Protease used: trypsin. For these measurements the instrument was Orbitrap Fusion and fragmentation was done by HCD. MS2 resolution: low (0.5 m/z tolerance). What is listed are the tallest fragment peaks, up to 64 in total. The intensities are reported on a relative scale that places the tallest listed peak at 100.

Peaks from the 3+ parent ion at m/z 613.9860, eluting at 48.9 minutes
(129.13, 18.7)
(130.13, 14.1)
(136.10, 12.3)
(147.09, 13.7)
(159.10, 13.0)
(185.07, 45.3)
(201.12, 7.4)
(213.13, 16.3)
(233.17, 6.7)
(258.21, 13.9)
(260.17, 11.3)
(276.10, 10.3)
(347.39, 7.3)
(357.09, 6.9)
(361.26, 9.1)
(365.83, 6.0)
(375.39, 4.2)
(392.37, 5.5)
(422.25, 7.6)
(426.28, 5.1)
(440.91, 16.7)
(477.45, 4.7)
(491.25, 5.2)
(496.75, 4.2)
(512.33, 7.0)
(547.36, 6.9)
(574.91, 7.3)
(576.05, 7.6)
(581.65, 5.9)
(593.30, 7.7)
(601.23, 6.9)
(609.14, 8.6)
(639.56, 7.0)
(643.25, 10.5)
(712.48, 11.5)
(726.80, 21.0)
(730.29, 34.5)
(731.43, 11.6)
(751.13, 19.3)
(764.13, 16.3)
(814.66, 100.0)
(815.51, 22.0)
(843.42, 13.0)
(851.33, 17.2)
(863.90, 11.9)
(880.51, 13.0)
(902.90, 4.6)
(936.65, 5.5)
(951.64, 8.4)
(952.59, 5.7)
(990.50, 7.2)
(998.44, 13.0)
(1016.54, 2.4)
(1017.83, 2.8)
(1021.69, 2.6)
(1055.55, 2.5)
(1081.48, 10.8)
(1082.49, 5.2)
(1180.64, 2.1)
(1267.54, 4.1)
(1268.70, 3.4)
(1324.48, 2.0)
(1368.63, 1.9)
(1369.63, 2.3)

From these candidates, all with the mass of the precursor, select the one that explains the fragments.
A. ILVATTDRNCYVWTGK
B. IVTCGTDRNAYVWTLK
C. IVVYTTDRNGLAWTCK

Option B: IVTCGTDRNAYVWTLK. Matched fragment ions of the b and y series: 3 for A, 14 for B and 6 for C.

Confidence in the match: secure, 99%
Interpreted peaks: 129.13: y1-H2O, 136.10: imm Y, 147.09: y1, 159.10: imm W, 185.07: a2, 213.13: b2, 260.17: y2, 361.26: y3, 440.91: y7^2, 547.36: y4, 576.05: y9^2, 712.48: y12^2, 764.13: y13^2, 814.66: y14^2, 863.90: y15^2, 880.51: y7